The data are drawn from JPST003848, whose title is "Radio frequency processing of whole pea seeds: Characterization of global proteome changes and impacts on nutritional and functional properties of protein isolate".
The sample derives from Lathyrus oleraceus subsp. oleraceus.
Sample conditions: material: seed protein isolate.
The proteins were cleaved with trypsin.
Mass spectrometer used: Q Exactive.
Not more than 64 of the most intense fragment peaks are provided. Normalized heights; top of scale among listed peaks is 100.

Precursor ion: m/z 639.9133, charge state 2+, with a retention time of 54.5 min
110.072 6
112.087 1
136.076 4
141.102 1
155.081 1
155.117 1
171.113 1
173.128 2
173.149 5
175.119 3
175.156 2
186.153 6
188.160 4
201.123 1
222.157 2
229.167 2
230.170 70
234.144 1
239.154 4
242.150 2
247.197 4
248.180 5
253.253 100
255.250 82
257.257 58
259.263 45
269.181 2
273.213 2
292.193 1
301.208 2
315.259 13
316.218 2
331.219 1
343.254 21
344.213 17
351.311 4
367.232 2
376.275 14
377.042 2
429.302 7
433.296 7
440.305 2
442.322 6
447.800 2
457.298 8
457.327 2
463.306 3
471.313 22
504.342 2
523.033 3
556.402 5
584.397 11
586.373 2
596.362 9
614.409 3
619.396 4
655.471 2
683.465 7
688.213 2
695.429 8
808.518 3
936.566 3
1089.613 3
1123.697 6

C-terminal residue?
Lysine (K).

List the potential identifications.
#1 [TMT6plex]-LQIVYGK[TMT6plex]	0.99

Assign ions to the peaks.
136.08,immonium Y
230.17,intact tag
315.26,a1
343.25,b1
376.28,y1
433.30,y2
471.31,b2
556.40,a3
584.40,b3
596.36,y3
655.47,a4
683.47,b4
695.43,y4
808.52,y5
936.57,y6

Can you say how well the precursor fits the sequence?
Referenced to the computed m/z of 639.9129, the error is +0.6 ppm.

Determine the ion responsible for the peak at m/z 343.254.
m/z 343.254 = b1; the first residue (L), charge 1+.

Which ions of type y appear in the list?
y1, y2, y3, y4, y5 and y6.

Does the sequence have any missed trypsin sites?
None present.